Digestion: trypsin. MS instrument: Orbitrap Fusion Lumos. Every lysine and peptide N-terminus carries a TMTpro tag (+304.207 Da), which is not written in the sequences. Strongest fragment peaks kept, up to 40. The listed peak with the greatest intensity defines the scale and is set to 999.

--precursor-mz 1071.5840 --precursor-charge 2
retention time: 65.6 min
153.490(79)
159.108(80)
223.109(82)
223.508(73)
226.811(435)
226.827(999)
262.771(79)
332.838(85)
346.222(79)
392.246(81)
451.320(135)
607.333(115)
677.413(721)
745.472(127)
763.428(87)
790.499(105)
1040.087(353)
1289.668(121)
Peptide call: SGASVGIDDM(ox)VIPEK
Confidence: 90%
Other possibilities: nothing close
Mods: oxidation on M10
Elemental formula: C80[13C]14H158N18[15N]4O31S
Calculated mass: 2141.1535 Da
Mass error: -0.0 ppm
Bonds covered: 6 of 14
Measured neutral mass: 2141.153 Da
Order taken from the database: G2-S4, V5-G6, I7-V11, P13-E14
Identified fragments: b1 392.246, y1 451.320, b4 607.333, y3 677.413, b6 763.428, y4 790.499